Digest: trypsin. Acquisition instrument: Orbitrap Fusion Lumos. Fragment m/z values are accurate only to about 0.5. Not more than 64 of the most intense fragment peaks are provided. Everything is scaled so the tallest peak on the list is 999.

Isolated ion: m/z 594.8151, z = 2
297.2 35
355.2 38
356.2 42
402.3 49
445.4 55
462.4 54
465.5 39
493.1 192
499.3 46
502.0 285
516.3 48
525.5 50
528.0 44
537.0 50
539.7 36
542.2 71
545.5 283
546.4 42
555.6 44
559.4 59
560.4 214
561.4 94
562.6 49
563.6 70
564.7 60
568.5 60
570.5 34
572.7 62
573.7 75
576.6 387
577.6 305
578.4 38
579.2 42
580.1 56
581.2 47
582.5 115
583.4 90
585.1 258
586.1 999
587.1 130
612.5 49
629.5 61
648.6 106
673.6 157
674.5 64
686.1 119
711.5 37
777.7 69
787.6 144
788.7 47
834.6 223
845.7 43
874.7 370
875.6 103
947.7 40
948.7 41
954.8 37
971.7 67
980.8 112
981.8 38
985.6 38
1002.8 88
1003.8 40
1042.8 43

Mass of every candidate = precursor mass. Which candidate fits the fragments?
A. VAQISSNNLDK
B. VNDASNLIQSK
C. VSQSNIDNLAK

Answer C: VSQSNIDNLAK. b and y ions with a match: 6 for A, 2 for B and 13 for C.

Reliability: very high, 99%
Peaks accounted for:
402.3,b4
445.4,y4
493.1,y9-H2O++
499.3,b5-NH3
502.0,y9++
516.3,b5
545.5,y10++
560.4,y5
561.4,y5 iso1
586.1,prec-H2O++
612.5,b6-NH3
629.5,b6
673.6,y6
674.5,y6 iso1
787.6,y7
788.7,y7 iso1
874.7,y8
875.6,y8 iso1
971.7,b9
1002.8,y9
1003.8,y9 iso1
1042.8,b10